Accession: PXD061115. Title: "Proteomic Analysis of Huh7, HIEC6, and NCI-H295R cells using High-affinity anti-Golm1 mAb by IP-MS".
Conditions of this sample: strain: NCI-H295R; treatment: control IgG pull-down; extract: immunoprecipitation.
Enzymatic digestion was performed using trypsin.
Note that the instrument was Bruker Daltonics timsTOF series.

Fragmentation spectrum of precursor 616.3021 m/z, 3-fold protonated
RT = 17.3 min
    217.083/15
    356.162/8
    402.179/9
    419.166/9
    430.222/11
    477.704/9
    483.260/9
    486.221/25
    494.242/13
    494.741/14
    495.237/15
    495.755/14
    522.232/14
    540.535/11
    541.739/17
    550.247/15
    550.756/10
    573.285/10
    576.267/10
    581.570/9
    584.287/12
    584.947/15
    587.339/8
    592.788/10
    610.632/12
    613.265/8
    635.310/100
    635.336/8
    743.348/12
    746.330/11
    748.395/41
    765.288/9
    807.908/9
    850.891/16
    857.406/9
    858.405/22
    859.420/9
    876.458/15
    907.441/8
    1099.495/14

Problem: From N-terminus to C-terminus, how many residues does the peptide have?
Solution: Residues: 15.

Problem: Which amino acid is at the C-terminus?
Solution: Lysine (K)

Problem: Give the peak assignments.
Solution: y5 = 635.310 | y6 = 748.395 | b8++ = 486.221 | b9-NH3++ = 541.739 | b14++ = 850.891 | b9++ = 550.247 | a2 = 217.083 | y7 = 876.458 | y8++ = 495.755 | y4 = 522.232 | b9 = 1099.495 | precursor-NH3+++ = 610.632 | b6 = 743.348 | y7-NH3++ = 430.222 | int. LC[Carbamidomethyl]Q = 402.179 | y7-NH3 = 859.420 | b8-NH3++ = 477.704 | b7 = 857.406

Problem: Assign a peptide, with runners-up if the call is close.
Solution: DEKEQLNNQILC[Carbamidomethyl]QSK
Assignment confidence: 99%
Lower-ranked matches: none

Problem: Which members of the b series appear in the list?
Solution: b6, b7, b8, b9 and b14.

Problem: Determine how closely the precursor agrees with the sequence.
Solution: With a calculated m/z of 616.3036, the error comes to -2.5 ppm.

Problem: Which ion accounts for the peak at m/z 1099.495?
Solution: m/z 1099.495 is labelled b9, which refers to the first 9 residues (DEKEQLNNQ), charge 1+.

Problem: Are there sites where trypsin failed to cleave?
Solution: After K3; 1 in total.